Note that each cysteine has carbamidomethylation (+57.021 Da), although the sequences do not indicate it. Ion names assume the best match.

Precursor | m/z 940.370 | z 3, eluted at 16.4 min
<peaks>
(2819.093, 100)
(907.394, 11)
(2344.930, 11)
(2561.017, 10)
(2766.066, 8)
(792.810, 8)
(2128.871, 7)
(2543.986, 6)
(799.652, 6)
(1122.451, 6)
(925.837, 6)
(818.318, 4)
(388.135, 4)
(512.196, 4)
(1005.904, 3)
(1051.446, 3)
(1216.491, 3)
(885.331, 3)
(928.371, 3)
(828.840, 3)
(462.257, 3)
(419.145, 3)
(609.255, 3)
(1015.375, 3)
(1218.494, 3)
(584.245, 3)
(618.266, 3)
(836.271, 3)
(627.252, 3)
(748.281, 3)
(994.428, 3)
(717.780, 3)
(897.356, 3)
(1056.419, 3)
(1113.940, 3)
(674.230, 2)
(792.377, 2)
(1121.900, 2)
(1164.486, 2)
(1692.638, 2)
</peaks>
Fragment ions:
462.257 → y4
792.377 → y8
907.394 → y9
994.428 → y10
1051.446 → y11
627.252 → y13^2
792.810 → y16^2
2128.871 → y21
1122.451 → y22^2
2344.930 → y23
1216.491 → y24^2
2561.017 → y25
897.356 → y26^3
388.135 → b3
2543.986 → b25
618.266 → y13-H2O^2
1005.904 → y20-NH3^2
1056.419 → y21-NH3^2
1113.940 → y22-NH3^2
609.255 → b11-H2O^2
717.780 → b13-NH3^2
818.318 → b15-H2O^2
2819.093 → p
Call: EEESTDTDEKADTDSDGSDGDSASVEK
Posterior probability: 0.99
Not ruled out: none close
Molecular formula: C107H167N29O60
Bonds covered: 14 of 26
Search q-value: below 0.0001
Order not shown by the fragments: T7-A11, D12-D14, S15-D16, G20-A23, S24-V25, E26-K27

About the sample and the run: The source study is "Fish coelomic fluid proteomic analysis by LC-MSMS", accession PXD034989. Digestion of the proteins employed trypsin. Measurements were performed with timsTOF Pro as the instrument.